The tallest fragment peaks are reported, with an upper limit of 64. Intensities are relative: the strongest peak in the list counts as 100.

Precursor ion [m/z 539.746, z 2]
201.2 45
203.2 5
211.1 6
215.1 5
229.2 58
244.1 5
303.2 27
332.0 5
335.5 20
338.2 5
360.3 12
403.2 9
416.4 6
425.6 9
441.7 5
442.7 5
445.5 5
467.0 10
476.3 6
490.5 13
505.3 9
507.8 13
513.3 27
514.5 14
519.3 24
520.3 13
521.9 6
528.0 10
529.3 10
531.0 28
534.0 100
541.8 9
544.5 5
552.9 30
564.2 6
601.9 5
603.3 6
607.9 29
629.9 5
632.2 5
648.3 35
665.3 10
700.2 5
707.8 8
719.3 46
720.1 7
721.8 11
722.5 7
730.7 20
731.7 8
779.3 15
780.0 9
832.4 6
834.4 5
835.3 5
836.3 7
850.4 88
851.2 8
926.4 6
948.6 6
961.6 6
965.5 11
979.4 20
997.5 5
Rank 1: VEMAETDQR (0.99)
PTMs: none
Backbone bonds with an ion: 6 of 8
Source protein: Ubiquitin carboxyl-terminal hydrolase 47 (Usp47, A0A1L1SV73)
Residues: 463-471
Species: Mus musculus
Residues the ladder does not order: T6-D7, Q8-R9
Assigned peaks: a2 (201.2), b2-H2O (211.1), b2 (229.2), y2 (303.2), b3 or y6++ (360.3), a4 (403.2), y7++ (425.6), y4 (519.3), precursor-H2O++ (531.0), y5 (648.3), y6 (719.3), y6 M+1 (720.1), y7-H2O (832.4), y7 (850.4), y7 M+1 (851.2), y8 (979.4)

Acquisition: Origin (species): Mus musculus. Sample conditions: material: oncogene-expressing (E1A, HRas G12V) mouse embryonic fibroblasts; genotype: Rnf144b knockdown (shRNA); medium: DMEM with 10% FBS. enzyme=trypsin. Measured on Orbitrap Eclipse (HCD). Fragment tolerance: 0.5 m/z.